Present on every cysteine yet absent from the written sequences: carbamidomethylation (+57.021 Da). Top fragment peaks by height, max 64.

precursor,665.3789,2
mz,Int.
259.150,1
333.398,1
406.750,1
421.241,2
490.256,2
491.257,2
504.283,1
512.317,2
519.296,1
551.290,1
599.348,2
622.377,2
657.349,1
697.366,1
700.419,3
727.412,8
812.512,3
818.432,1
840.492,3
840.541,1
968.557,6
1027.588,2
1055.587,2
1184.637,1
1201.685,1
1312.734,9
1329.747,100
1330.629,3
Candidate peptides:
1. RLLESQLQSQK (prob. 0.99)
Modifications: none
Formula: C56H100N18O19
Mass error: +1.5 ppm
Protein match: Unconventional myosin-Va (Myo5a, Q99104)
Residues whose order the peaks leave open: R1-E4, Q10-K11
Peak identities:
ion	m/z
y4	490.256
b4	512.317
b9-H2O++	519.296
b5	599.348
b6	727.412
y7	818.432
b7	840.492
b8	968.557
a9	1027.588
b9	1055.587
precursor	1329.747

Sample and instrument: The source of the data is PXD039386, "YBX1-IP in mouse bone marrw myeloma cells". The material is from Mus musculus. Sample details: material: bone marrow myeloma cells; treatment: immunoprecipitation with anti-YBX1 antibody; extract: YBX1 immunoprecipitate, in-gel trypsin digest. The sample was digested using trypsin. The fragmentation method was CID, and the measurements were made on Q Exactive HF.